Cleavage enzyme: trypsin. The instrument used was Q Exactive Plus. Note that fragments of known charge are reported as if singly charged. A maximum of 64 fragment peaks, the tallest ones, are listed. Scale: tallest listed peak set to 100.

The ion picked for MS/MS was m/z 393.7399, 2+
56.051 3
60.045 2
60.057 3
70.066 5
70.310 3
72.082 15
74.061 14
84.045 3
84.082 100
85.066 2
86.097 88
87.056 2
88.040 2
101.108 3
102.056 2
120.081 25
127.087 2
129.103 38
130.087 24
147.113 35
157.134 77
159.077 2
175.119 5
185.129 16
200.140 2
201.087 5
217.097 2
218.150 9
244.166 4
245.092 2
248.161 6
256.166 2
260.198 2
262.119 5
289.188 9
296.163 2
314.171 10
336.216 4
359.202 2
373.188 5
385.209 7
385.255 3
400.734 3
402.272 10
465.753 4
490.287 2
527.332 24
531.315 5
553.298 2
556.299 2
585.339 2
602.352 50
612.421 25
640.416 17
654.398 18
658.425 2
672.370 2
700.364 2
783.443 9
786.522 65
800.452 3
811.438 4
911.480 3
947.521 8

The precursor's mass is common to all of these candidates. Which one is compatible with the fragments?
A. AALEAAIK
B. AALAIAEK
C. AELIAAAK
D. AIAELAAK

D, i.e. AIAELAAK. Count of matched b and y ions: 6 for A, 3 for B, 5 for C and 9 for D.

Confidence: firm, 99%
Peak identities:
- imm K-NH3, 84.082
- imm L/I, 86.097
- a2, 157.134
- y6, 602.352
- y1-H2O, 129.103
- y1, 147.113
- y1-NH3, 130.087
- b2, 185.129
- int. IAE, 314.171
- y4, 402.272
- y3, 289.188
- y2, 218.150
- b4, 385.209
- y5, 531.315
- int. AE, 201.087
- imm E-H2O, 84.045
- imm K, 101.108
- b3, 256.166
- y2-H2O, 200.140
- imm E, 102.056
- int. IAE-H2O, 296.163